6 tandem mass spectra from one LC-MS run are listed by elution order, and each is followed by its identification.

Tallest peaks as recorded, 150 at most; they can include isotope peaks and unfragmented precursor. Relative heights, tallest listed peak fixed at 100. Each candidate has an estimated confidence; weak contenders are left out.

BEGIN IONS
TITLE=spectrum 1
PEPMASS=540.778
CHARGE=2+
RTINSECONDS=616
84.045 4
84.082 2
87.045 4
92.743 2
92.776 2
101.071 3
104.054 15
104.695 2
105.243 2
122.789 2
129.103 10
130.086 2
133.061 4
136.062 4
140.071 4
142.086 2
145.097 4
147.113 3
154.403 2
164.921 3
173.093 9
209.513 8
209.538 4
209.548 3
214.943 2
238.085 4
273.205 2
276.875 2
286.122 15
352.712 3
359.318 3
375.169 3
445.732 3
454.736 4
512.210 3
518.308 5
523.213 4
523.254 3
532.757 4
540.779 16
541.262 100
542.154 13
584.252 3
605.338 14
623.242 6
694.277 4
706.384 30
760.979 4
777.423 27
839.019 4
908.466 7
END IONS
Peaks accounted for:
147.11,y1 +K
518.31,y5
605.34,y6 +S
706.38,y7 +T
777.42,y8 +A
908.47,y9 +M
454.74,y9++
173.09,b2 +AT
375.17,b4 +MA
129.10,y1-H2O
130.09,y1-NH3
445.73,y9-H2O++
286.12,b3-H2O
145.10,a2
540.78,precursor++
84.08,K-NH3 immonium
104.05,M immonium
Candidate sequences:
1. ATMATSGSARK [near certain]
Elemental formula: C42H77N15O16S | Monoisotopic mass: 1079.5393 Da | Protein's organism: Homo sapiens | Measured neutral mass: 1079.541 Da

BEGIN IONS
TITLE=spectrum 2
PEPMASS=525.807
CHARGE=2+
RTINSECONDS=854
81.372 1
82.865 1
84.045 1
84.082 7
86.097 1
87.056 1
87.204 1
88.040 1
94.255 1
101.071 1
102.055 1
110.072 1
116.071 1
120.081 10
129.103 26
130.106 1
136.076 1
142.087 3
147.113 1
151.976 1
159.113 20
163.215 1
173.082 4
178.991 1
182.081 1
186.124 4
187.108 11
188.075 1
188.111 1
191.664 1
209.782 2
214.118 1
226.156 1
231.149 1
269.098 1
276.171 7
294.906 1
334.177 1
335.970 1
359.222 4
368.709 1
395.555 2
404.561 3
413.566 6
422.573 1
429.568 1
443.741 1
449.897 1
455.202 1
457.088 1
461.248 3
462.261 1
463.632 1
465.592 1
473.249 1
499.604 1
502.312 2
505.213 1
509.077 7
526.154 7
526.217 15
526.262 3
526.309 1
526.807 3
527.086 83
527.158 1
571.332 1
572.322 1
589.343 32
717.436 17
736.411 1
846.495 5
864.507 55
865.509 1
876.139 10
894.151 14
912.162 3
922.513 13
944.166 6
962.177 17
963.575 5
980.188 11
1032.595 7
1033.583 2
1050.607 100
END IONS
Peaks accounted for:
147.11,y1 +K
502.31,y4 +ARQ
589.34,y5 +S
717.44,y6 +K
359.22,y6++
864.51,y7 +F
963.58,y8 +V
187.11,b2 +SV
334.18,b3 +F
129.10,y1-H2O
571.33,y5-H2O
572.32,y5-NH3
846.50,y7-H2O
159.11,a2
1050.61,precursor
84.05,Q-NH3 immonium
84.08,K-NH3 immonium
101.07,Q immonium
120.08,F immonium
130.11,y1-H2O iso1
188.11,b2 iso1
865.51,y7 iso1
Candidate sequences:
1. SVFKSARQK [near certain]
Elemental formula: C46H79N15O13 | Monoisotopic mass: 1049.5982 Da | Protein's organism: Homo sapiens | Measured neutral mass: 1049.599 Da

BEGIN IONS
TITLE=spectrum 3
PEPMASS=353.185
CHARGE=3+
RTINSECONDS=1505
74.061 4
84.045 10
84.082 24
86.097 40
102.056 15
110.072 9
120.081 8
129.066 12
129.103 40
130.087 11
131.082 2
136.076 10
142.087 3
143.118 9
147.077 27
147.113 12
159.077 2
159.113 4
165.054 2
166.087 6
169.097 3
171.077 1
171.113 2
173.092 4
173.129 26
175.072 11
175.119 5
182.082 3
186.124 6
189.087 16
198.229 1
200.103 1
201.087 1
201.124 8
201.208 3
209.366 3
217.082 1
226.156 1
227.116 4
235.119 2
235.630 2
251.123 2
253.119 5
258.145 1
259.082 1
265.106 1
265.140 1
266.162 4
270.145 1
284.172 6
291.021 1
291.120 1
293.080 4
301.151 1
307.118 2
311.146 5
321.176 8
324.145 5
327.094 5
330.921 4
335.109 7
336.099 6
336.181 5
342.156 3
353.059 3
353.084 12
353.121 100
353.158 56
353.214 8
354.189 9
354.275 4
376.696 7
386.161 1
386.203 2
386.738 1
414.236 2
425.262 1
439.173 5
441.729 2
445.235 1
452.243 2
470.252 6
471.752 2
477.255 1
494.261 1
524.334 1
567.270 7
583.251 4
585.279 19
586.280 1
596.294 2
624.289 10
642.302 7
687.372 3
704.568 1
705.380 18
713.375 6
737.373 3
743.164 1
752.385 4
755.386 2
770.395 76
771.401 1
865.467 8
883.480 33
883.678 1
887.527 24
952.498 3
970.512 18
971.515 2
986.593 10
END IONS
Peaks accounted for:
147.11,y1 +K
74.06,y1++
284.17,y2 +H
470.25,y3 +W
235.63,y3++
585.28,y4 +D
713.38,y5 +K
770.40,y6 +G
883.48,y7 +L
970.51,y8 +S
175.07,b2 +SS
129.10,y1-H2O
130.09,y1-NH3
266.16,y2-H2O
452.24,y3-H2O
227.12,y3-NH3++
567.27,y4-H2O
752.39,y6-H2O
376.70,y6-H2O++
865.47,y7-H2O
952.50,y8-H2O
270.15,b3-H2O
147.08,a2
143.12,LG-CO internal
171.11,LG internal
173.13,SL-CO internal
186.12,GK internal
201.12,SL internal
258.15,SLG internal
301.15,GKD internal
324.15,WH internal
414.24,LGKD internal
439.17,DWH internal
84.08,K-NH3 immonium
86.10,L/I immonium
110.07,H immonium
586.28,y4 iso1
771.40,y6 iso1
971.52,y8 iso1
Candidate sequences:
1. SSLGKDWHK [near certain]
Elemental formula: C47H72N14O14 | Monoisotopic mass: 1056.5352 Da | Protein's organism: Homo sapiens | Measured neutral mass: 1056.533 Da

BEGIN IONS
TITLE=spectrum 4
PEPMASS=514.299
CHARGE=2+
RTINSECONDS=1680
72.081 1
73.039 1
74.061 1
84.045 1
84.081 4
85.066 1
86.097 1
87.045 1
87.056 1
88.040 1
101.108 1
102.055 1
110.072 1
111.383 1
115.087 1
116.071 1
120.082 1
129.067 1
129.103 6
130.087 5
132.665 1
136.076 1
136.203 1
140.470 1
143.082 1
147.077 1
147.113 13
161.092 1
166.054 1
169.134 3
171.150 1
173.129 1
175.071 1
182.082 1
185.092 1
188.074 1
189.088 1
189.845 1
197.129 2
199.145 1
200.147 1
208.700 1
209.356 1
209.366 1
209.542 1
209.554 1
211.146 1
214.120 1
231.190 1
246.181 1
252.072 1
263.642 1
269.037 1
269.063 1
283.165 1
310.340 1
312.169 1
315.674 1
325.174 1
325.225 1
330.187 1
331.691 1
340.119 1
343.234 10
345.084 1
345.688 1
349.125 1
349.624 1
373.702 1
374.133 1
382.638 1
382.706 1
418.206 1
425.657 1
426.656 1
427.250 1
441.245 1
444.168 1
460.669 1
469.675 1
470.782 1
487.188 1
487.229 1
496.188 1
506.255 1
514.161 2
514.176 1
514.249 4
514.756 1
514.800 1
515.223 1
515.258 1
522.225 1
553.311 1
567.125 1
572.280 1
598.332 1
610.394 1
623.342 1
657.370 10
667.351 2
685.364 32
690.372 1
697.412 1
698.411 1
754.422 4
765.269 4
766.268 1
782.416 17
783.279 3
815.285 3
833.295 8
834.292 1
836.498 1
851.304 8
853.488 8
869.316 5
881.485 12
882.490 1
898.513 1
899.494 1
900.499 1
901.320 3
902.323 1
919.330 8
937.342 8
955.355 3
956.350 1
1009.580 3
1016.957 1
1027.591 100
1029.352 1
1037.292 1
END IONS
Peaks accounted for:
147.11,y1 +K
246.18,y2 +V
343.23,y3 +P
610.39,y6 +GPL
470.78,y9++ +SSR
175.07,b2 +SS
418.21,b4 +SR
572.28,b6 +GP
685.36,b7 +L
782.42,b8 +P
881.49,b9 +V
441.25,b9++
129.10,y1-H2O
130.09,y1-NH3
325.23,y3-H2O
836.50,y8-NH3
667.35,b7-H2O
382.71,b8-H2O++
147.08,a2
657.37,a7
754.42,a8
853.49,a9
1027.59,precursor
72.08,V immonium
84.08,K-NH3 immonium
86.10,L/I immonium
101.11,K immonium
882.49,b9 iso1
Candidate sequences:
1. SSSRGPLPVK [very likely]
Elemental formula: C44H78N14O14 | Monoisotopic mass: 1026.5822 Da | Measured neutral mass: 1026.583 Da

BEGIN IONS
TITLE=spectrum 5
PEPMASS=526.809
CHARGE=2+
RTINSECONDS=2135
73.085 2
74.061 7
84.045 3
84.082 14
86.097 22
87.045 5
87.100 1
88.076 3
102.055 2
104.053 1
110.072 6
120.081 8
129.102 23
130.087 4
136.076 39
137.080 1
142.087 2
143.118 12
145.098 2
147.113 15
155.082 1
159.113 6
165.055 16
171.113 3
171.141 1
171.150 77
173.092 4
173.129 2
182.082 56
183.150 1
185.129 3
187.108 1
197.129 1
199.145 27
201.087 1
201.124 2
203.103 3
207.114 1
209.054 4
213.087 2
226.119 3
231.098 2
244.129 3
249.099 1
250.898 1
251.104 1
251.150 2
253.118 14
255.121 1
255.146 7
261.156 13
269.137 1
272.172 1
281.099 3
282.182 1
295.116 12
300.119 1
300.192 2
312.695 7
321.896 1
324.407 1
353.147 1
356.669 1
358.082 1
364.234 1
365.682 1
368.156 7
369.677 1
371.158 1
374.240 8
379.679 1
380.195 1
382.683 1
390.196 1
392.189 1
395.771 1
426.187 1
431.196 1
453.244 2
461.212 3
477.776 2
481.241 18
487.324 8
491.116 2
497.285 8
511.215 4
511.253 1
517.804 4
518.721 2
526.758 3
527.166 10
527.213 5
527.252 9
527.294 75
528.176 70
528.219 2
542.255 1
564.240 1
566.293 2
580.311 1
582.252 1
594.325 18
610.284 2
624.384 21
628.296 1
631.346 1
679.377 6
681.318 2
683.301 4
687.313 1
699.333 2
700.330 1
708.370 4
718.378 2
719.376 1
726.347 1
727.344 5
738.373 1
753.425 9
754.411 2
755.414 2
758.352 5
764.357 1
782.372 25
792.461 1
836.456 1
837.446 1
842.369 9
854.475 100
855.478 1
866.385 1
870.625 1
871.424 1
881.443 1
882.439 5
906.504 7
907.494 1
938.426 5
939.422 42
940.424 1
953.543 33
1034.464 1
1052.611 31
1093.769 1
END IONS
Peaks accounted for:
147.11,y1 +K
261.16,y2 +N
374.24,y3 +I
487.32,y4 +L
624.38,y5 +H
312.70,y5++
753.43,y6 +E
854.48,y7 +T
953.54,y8 +V
199.15,b2 +VV
300.19,b3 +T
566.29,b5 +EH
679.38,b6 +L
792.46,b7 +I
906.50,b8 +N
129.10,y1-H2O
130.09,y1-NH3
244.13,y2-NH3
836.46,y7-H2O
837.45,y7-NH3
282.18,b3-H2O
171.15,a2
517.80,precursor-H2O++
1052.61,precursor
173.13,VT-CO internal
201.12,VT internal
203.10,TE-CO internal
213.09,TE-H2O internal
231.10,TE internal
251.15,HL internal
364.23,HLI internal
368.16,TEH internal
380.20,EHL internal
481.24,TEHL internal
74.06,T immonium
84.05,E-H2O immonium
84.08,K-NH3 immonium
86.10,L/I immonium
102.06,E immonium
110.07,H immonium
87.10,L/I immonium iso1
855.48,y7 iso1
Candidate sequences:
1. VVTEHLINK [near certain]
Elemental formula: C47H81N13O14 | Monoisotopic mass: 1051.6026 Da | Protein's organism: Homo sapiens | Measured neutral mass: 1051.603 Da

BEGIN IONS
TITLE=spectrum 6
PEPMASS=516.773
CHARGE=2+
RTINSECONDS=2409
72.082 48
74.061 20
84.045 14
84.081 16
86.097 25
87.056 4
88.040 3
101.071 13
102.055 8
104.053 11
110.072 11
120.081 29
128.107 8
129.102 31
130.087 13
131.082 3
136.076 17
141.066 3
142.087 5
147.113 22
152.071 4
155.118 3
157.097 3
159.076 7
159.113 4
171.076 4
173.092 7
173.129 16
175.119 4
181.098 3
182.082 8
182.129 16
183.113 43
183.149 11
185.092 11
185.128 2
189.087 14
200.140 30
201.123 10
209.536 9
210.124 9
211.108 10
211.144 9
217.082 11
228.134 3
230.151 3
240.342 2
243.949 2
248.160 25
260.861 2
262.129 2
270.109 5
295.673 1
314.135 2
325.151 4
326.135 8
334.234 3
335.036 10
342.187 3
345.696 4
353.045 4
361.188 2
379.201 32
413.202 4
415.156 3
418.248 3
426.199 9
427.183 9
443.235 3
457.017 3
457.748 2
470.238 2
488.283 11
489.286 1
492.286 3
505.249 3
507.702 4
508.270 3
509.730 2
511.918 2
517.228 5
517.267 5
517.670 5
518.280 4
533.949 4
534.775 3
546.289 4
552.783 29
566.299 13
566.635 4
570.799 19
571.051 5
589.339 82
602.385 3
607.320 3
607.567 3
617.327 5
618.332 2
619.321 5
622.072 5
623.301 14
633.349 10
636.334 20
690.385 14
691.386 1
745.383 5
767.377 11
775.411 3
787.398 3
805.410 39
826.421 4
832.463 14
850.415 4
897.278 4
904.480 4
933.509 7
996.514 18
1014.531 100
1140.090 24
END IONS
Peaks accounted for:
147.11,y1 +K
248.16,y2 +T
379.20,y3 +M
492.29,y4 +I
589.34,y5 +P
690.39,y6 +T
345.70,y6++
805.41,y7 +D
904.48,y8 +V
228.13,b2 +QV
129.10,y1-H2O
130.09,y1-NH3
230.15,y2-H2O
361.19,y3-H2O
787.40,y7-H2O
210.12,b2-H2O
211.11,b2-NH3
325.15,b3-H2O
326.14,b3-NH3
426.20,b4-H2O
427.18,b4-NH3
636.33,b6-H2O
767.38,b7-H2O
101.07,a1
200.14,a2
314.14,DTP internal
342.19,PIM internal
413.20,VDTP internal
443.24,TPIM internal
72.08,V immonium
74.06,T immonium
84.05,Q-NH3 immonium
84.08,K-NH3 immonium
86.10,L/I immonium
88.04,D immonium
104.05,M immonium
691.39,y6 iso1
Candidate sequences:
1. QVDTPIMTK [near certain]
Elemental formula: C44H77N11O15S | Monoisotopic mass: 1031.5321 Da | Protein's organism: Homo sapiens | Measured neutral mass: 1031.531 Da

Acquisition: Sample organism: Homo sapiens. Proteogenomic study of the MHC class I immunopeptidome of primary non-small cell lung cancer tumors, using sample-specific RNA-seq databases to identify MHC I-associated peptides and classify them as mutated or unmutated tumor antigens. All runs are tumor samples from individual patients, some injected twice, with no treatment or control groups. Sample conditions: material: lung tumor tissue; clinical group: non-small cell lung carcinoma; extract: MHC class I immunoprecipitation (W6/32), eluted peptides. Prep note: protease digestion skipped. The instrument used was orbitrap.